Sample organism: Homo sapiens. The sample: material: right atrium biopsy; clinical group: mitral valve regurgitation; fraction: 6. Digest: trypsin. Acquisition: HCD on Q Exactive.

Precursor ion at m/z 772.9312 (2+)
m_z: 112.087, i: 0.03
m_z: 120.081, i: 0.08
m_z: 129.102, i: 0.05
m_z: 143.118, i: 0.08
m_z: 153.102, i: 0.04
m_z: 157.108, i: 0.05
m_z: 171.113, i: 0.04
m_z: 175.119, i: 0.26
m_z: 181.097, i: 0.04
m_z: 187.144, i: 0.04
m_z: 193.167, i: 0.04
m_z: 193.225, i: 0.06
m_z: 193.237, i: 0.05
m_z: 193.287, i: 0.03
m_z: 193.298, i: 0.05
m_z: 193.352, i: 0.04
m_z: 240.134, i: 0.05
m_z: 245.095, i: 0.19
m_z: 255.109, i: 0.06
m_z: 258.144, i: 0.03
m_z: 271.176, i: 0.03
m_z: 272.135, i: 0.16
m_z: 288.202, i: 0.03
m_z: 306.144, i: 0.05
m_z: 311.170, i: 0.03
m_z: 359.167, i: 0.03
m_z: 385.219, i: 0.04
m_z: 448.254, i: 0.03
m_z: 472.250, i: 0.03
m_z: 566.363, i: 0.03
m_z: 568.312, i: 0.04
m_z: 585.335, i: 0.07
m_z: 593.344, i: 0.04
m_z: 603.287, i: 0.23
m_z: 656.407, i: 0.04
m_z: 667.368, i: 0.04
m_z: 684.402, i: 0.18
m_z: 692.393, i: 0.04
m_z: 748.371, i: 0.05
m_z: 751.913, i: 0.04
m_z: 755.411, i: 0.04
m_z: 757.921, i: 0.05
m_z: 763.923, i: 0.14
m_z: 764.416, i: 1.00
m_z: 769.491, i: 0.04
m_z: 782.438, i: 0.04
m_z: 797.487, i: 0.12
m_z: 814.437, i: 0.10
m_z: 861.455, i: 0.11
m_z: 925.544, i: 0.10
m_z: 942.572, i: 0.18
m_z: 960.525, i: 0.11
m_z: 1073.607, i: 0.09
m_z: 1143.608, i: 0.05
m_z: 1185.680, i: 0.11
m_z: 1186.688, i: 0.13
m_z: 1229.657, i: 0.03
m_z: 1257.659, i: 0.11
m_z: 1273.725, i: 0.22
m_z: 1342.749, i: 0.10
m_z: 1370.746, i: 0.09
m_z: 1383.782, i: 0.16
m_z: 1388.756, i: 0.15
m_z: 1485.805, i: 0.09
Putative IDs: {"RDSLLVIQW[+31.9898]NIR": "90%"}
Modified residues: dioxidation on W9; Monoisotopic mass: 1543.8471 Da; Protein's organism: Homo sapiens; Observed mass: 1543.848 Da
Assigned peaks:
m_z: 112.087, i: 0.03, annotation: R-NH3 immonium
m_z: 120.081, i: 0.08, annotation: n/a
m_z: 129.102, i: 0.05, annotation: n/a
m_z: 143.118, i: 0.08, annotation: n/a
m_z: 153.102, i: 0.04, annotation: n/a
m_z: 157.108, i: 0.05, annotation: y1-H2O
m_z: 171.113, i: 0.04, annotation: n/a
m_z: 175.119, i: 0.26, annotation: y1
m_z: 181.097, i: 0.04, annotation: n/a
m_z: 187.144, i: 0.04, annotation: n/a
m_z: 193.167, i: 0.04, annotation: n/a
m_z: 193.225, i: 0.06, annotation: n/a
m_z: 193.237, i: 0.05, annotation: n/a
m_z: 193.287, i: 0.03, annotation: n/a
m_z: 193.298, i: 0.05, annotation: n/a
m_z: 193.352, i: 0.04, annotation: n/a
m_z: 240.134, i: 0.05, annotation: n/a
m_z: 245.095, i: 0.19, annotation: n/a
m_z: 255.109, i: 0.06, annotation: b2-NH3
m_z: 258.144, i: 0.03, annotation: n/a
m_z: 271.176, i: 0.03, annotation: y2-NH3
m_z: 272.135, i: 0.16, annotation: b2
m_z: 288.202, i: 0.03, annotation: y2
m_z: 306.144, i: 0.05, annotation: n/a
m_z: 311.170, i: 0.03, annotation: n/a
m_z: 359.167, i: 0.03, annotation: b3
m_z: 385.219, i: 0.04, annotation: y3-NH3
m_z: 448.254, i: 0.03, annotation: n/a
m_z: 472.250, i: 0.03, annotation: b4
m_z: 566.363, i: 0.03, annotation: n/a
m_z: 568.312, i: 0.04, annotation: b5-NH3
m_z: 585.335, i: 0.07, annotation: b5
m_z: 593.344, i: 0.04, annotation: n/a
m_z: 603.287, i: 0.23, annotation: y4-NH3
m_z: 656.407, i: 0.04, annotation: a6
m_z: 667.368, i: 0.04, annotation: n/a
m_z: 684.402, i: 0.18, annotation: b6
m_z: 692.393, i: 0.04, annotation: n/a
m_z: 748.371, i: 0.05, annotation: y5
m_z: 751.913, i: 0.04, annotation: n/a
m_z: 755.411, i: 0.04, annotation: n/a
m_z: 757.921, i: 0.05, annotation: n/a
m_z: 763.923, i: 0.14, annotation: precursor-H2O^2
m_z: 764.416, i: 1.00, annotation: precursor-NH3^2
m_z: 769.491, i: 0.04, annotation: a7
m_z: 782.438, i: 0.04, annotation: n/a
m_z: 797.487, i: 0.12, annotation: b7
m_z: 814.437, i: 0.10, annotation: n/a
m_z: 861.455, i: 0.11, annotation: y6
m_z: 925.544, i: 0.10, annotation: b8
m_z: 942.572, i: 0.18, annotation: n/a
m_z: 960.525, i: 0.11, annotation: y7
m_z: 1073.607, i: 0.09, annotation: y8
m_z: 1143.608, i: 0.05, annotation: b9
m_z: 1185.680, i: 0.11, annotation: n/a
m_z: 1186.688, i: 0.13, annotation: y9
m_z: 1229.657, i: 0.03, annotation: a10
m_z: 1257.659, i: 0.11, annotation: b10
m_z: 1273.725, i: 0.22, annotation: y10
m_z: 1342.749, i: 0.10, annotation: a11
m_z: 1370.746, i: 0.09, annotation: b11
m_z: 1383.782, i: 0.16, annotation: n/a
m_z: 1388.756, i: 0.15, annotation: y11
m_z: 1485.805, i: 0.09, annotation: n/a